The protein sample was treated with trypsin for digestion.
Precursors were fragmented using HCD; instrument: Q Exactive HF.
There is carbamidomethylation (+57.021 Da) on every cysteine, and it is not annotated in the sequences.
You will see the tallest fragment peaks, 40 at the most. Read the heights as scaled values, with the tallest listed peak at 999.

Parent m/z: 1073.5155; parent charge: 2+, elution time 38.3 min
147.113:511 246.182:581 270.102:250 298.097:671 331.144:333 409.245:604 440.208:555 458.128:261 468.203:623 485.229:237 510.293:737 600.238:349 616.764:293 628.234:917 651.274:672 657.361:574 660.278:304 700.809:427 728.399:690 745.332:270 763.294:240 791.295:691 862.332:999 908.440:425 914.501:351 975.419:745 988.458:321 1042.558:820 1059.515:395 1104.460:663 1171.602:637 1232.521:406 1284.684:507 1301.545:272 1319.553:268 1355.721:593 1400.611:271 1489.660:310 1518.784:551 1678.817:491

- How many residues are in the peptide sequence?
  19 residues long.

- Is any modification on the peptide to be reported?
  No reportable modification.

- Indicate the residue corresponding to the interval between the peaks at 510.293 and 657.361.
  The gap equals 147.068 and corresponds to phenylalanine (F), which has a residue mass of 147.068.

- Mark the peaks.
  147.113: y1 +K
246.182: y2 +V
409.245: y3 +Y
510.293: y4 +T
657.361: y5 +F
728.399: y6 +A
914.501: y8 +SV
1042.558: y10 +GA
1171.602: y11 +E
1284.684: y12 +L
1355.721: y13 +A
1518.784: y14 +Y
1678.817: y15 +C
908.440: y16^2 +H
988.458: y17^2 +C
331.144: b3 +AVC
468.203: b4 +H
628.234: b5 +C
791.295: b6 +Y
862.332: b7 +A
975.419: b8 +L
1104.460: b9 +E
1232.521: b11 +GA
616.764: b11^2
1319.553: b12 +S
660.278: b12^2
1489.660: b14 +VA
745.332: b14^2
1301.545: b12-H2O
651.274: b12-H2O^2
1400.611: b13-H2O
700.809: b13-H2O^2
440.208: a4
600.238: a5
270.102: int(CH-CO)
298.097: int(CH)
458.128: int(CHC)

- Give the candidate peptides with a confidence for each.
  AVCHCYALEGASVAFTYVK (prob. 0.99)

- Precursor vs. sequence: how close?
  The deviation from the calculated m/z of 1073.5084 is +6.6 ppm.

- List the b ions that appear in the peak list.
  b3, b4, b5, b6, b7, b8, b9, b11, b12 and b14.